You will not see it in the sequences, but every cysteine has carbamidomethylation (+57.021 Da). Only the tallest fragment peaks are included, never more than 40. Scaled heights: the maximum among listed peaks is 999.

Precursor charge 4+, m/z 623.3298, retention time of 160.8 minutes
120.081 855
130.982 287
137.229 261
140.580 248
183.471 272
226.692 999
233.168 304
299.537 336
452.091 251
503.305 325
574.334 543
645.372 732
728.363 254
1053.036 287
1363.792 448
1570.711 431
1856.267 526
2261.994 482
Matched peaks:
574.334 y5
645.372 y6 +A
1053.036 y18 2+
120.081 imm(F)
Top candidate: NGTLNIKQDDPFELFIAATNIR - toss-up, 60% or none of these - toss-up, 40%
Observed mass: 2489.290 Da

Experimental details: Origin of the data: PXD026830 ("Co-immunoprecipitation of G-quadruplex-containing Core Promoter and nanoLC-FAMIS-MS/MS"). This one is from Homo sapiens. Sample conditions: strain: HEK293T; material: nuclear extract; extract: pull-down with biotinylated G4-containing core promoter DNA; treatment: TMPyP4; dose: 20 µM. Proteolytic enzyme: trypsin. Data were collected with HCD fragmentation on Orbitrap Exploris 480.